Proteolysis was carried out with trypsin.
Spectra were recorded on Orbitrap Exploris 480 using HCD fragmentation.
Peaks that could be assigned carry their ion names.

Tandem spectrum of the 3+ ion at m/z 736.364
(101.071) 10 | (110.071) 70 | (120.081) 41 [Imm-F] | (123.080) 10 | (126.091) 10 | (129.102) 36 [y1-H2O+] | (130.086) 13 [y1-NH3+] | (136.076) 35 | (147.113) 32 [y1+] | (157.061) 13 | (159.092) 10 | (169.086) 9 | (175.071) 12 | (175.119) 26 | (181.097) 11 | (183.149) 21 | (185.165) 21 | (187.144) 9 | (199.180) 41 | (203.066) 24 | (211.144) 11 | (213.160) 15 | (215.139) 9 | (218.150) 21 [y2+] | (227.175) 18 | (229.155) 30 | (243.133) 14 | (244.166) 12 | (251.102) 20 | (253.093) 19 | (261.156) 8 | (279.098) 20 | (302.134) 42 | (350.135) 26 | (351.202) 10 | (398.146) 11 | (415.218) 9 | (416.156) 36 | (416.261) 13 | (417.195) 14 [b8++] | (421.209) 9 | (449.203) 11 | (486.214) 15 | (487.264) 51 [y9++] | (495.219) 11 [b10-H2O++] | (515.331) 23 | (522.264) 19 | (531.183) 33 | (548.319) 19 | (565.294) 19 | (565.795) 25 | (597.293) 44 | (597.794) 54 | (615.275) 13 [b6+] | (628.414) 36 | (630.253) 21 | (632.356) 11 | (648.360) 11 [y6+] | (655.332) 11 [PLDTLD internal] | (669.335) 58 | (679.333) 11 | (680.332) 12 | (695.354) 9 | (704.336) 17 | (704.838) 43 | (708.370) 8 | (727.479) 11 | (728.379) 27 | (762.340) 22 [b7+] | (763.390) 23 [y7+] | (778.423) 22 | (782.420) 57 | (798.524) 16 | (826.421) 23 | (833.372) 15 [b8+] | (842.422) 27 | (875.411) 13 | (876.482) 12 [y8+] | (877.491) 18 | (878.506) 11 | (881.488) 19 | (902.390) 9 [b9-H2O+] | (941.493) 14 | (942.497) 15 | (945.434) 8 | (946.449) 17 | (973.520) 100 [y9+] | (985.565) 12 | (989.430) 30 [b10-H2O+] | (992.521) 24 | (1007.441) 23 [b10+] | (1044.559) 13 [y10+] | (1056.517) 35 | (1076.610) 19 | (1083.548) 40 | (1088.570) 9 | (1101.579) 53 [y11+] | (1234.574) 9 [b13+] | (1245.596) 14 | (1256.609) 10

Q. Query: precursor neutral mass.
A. 2206.070 Da, i.e. (m/z − 1.00728) × 3.

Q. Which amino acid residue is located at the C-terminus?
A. K, that is, lysine.

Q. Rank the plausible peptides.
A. KNAEGDFASSVGAPLDTLDTAK (confidence 99%)

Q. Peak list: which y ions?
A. y1, y2, y6, y7, y8, y9, y10 and y11.

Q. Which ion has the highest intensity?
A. m/z 973.520 is y9+: the last 9 residues (PLDTLDTAK), charge 1+.

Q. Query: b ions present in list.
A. b6, b7, b8, b10 and b13.